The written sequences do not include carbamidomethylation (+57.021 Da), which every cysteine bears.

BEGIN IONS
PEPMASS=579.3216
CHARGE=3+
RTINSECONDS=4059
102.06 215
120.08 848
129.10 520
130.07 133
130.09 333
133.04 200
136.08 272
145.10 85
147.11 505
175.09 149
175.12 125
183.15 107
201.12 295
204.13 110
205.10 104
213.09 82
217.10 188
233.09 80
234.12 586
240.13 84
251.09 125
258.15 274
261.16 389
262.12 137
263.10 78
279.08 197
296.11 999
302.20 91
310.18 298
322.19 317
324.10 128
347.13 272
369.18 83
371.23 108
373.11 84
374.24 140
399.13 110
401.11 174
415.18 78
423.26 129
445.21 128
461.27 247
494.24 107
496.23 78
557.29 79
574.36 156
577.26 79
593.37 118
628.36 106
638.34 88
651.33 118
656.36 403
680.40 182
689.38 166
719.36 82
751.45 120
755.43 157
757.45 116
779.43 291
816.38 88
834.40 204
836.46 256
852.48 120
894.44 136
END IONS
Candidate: KLEEGVVETASGLLYK 0.98
PTMs: none | Calculated mass: 1734.9404 Da | Error: +1.5 ppm | Share of listed intensity explained: 32% | Bonds covered: 10 of 15 | Protein match: peptidylprolyl isomerase (PTTT1_LOCUS2997, A0A8J9X2Q7) | Protein positions: 12-27 | Species: Phaeodactylum tricornutum | Residues whose order the peaks leave open: K1-E3, E4-G5, T9-A10, G12-L13
Interpreted peaks: 129.10 y1-H2O+, 147.11 y1+, 656.36 b6+, 130.09 y1-NH3+, 310.18 y2+, 258.15 int(SGL), 136.08 imm. Y, 102.06 imm. E, 680.40 y6+, 755.43 b7+, 423.26 y3+, 852.48 y8+, 593.37 y5+, 371.23 b3+, 628.36 a6+, 638.34 b6-H2O+, 240.13 int(SGL-H2O), 557.29 b5+, 415.18 int(EEGV)

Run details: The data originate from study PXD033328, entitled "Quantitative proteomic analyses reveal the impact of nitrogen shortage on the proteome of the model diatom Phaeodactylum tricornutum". Organism: Phaeodactylum tricornutum. Sample conditions: strain: Pt1 CCMP2561; material: cells; time: 7 days. Protein cleavage by trypsin. Recorded with HCD fragmentation (instrument: Q Exactive HF).